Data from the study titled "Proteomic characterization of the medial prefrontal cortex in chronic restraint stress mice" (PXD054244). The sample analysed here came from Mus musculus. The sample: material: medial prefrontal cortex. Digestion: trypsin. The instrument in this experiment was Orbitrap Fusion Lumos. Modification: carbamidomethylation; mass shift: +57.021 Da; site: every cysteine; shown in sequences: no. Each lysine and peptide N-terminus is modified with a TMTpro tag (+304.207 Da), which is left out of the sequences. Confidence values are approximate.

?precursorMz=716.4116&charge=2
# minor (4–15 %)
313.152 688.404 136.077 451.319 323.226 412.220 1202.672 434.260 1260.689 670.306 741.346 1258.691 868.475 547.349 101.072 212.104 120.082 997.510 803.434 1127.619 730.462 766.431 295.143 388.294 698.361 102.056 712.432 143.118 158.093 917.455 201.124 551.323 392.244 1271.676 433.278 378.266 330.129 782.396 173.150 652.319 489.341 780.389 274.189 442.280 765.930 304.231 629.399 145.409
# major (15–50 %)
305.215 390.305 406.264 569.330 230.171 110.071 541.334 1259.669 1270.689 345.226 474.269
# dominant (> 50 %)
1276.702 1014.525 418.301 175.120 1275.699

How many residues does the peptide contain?
Number of residues: 10.

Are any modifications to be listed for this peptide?
No modification to report.

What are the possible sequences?
  IPNTVEEAVR	firm, 99%

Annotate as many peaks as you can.
y_1+ = 175.12 | y_2+ = 274.19 | y_3+ = 345.23 | y_4+ = 474.27 | y_7+ = 803.43 | y_9+ = 1014.53 | b_1+ = 418.30 | b_3+ = 629.40 | y_1-NH3+ = 158.09 | b_4-H2O+ = 712.43 | a_1+ = 390.31 | int(PNT-H2O) = 295.14 | int(PNT) = 313.15 | int(EEA) = 330.13 | int(PNTV) = 412.22 | int(PNTVEE) = 670.31 | E immonium = 102.06 | whole tag = 305.22